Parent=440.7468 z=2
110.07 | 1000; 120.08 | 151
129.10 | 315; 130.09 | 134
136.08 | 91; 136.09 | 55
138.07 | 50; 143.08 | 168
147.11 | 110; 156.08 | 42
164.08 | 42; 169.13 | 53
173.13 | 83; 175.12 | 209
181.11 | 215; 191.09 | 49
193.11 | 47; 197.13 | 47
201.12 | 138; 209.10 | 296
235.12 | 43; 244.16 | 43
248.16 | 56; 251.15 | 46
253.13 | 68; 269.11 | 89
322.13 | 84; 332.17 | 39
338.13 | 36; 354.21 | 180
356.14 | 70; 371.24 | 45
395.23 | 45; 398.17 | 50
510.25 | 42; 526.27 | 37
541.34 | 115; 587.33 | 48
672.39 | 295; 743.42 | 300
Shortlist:
1. HAMGLPVR - near certain
PTMs: none
Calculated mass: 879.4749 Da
Share of listed intensity explained: 57%
Backbone bonds with an ion: 5 of 7
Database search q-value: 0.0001
From protein: Small ribosomal subunit protein uS13m (sws2, Q7S2C2)
Protein's organism: Neurospora crassa
Residues whose order the peaks leave open: G4-L5, P6-V7
Identified fragments:
y1: 175.12
y3: 371.24
y5: 541.34
y6: 672.39
y7: 743.42
b2: 209.10
b5: 510.25
y3-17: 354.21
b3-18: 322.13
a2: 181.11
internal PV-28: 169.13
internal PV: 197.13
imm H: 110.07

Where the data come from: Source species: Neurospora crassa. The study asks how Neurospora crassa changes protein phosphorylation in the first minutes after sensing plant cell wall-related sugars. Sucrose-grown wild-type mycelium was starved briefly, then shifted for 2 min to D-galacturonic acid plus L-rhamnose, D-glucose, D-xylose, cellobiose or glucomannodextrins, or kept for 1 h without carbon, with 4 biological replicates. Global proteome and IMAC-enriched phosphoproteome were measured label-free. Sample details: strain: FGSC 2489; genotype: wild type; medium: Vogel's salts, pre-grown on 2% sucrose; treatment: glucomannodextrins; dose: 2 mM; time: 2 minute. The enzyme used for digestion was trypsin. Mass spectrometer used: Q Exactive.